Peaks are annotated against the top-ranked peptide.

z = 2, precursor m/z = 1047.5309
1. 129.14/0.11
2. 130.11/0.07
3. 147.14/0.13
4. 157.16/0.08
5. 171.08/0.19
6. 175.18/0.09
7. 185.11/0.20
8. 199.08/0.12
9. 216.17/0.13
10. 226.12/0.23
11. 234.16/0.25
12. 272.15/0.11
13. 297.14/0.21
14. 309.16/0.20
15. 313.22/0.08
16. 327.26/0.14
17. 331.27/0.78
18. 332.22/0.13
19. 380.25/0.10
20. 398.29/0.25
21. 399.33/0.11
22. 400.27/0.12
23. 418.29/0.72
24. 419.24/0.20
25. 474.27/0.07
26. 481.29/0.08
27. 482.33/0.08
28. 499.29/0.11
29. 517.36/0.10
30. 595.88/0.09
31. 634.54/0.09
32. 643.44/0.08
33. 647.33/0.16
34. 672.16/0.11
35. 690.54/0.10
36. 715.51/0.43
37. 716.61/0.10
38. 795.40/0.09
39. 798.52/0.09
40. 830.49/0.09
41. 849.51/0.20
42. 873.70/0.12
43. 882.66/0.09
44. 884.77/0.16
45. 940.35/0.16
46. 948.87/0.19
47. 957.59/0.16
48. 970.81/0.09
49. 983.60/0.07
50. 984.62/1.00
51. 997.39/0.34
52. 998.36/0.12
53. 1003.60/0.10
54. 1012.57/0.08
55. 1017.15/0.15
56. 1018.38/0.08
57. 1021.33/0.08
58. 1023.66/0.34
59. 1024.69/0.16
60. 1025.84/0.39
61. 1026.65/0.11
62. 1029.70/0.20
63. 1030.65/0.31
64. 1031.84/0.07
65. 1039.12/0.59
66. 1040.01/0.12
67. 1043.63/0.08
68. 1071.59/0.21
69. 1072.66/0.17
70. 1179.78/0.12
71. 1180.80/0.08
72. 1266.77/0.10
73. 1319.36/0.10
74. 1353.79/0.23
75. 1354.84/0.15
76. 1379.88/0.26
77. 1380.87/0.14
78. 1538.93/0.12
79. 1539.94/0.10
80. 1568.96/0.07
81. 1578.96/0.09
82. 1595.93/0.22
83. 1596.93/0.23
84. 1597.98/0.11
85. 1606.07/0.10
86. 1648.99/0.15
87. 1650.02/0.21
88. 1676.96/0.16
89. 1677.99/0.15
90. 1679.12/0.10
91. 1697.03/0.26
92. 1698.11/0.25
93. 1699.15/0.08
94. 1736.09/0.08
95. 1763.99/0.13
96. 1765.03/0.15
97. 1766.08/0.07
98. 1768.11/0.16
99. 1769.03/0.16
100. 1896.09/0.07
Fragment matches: {"331.27": "y3", "418.29": "y4", "715.51": "y7", "997.39": "y20 2+", "1023.66": "y10", "1697.03": "y17", "1379.88": "b14", "398.29": "b4", "234.16": "y2", "1698.11": "y17 isotope", "1353.79": "y13", "1596.93": "y16 isotope", "1595.93": "y16", "1071.59": "b11", "309.16": "b3-H2O", "419.24": "y4 isotope", "1072.66": "b11 isotope", "1769.03": "y18 isotope", "1676.96": "b17", "1024.69": "y10 isotope", "1768.11": "y18", "884.77": "y18 2+", "1354.84": "y13 isotope", "1765.03": "b18 isotope", "1677.99": "b17 isotope", "327.26": "b3", "1380.87": "b14 isotope", "147.14": "y1", "216.17": "y2-H2O", "1763.99": "b18", "400.27": "y4-H2O", "199.08": "b2", "1179.78": "y11", "1538.93": "y15", "499.29": "b5", "129.14": "y1-H2O", "1539.94": "y15 isotope", "690.54": "b14 2+", "1266.77": "y12", "380.25": "b4-H2O", "716.61": "y7 isotope", "517.36": "y5", "882.66": "b18 2+", "798.52": "y16 2+", "481.29": "b5-H2O", "1180.80": "y11 isotope", "313.22": "y3-H2O", "1043.63": "a11", "1896.09": "y19"}
Best candidate: TPQATGGQSSRPPNPTVSPSK (prob. 99%)
Mods: none | Elemental formula: C87H144N28O32 | Monoisotopic mass: 2093.0501 Da | From protein: Rhoptry neck protein RON5 (RON5, S8ERS3) | Residues: 276-296 | Taxon: Toxoplasma gondii | Precursor neutral mass: 2093.047 Da | Residues the ladder does not order: G7-Q8, P12-N14, P15-T16

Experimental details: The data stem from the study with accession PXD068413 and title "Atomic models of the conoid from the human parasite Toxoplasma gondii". The material is from Toxoplasma gondii. The proteins had been digested by trypsin. Spectrometer: Orbitrap Eclipse. MS2 resolution: low (0.5 m/z tolerance).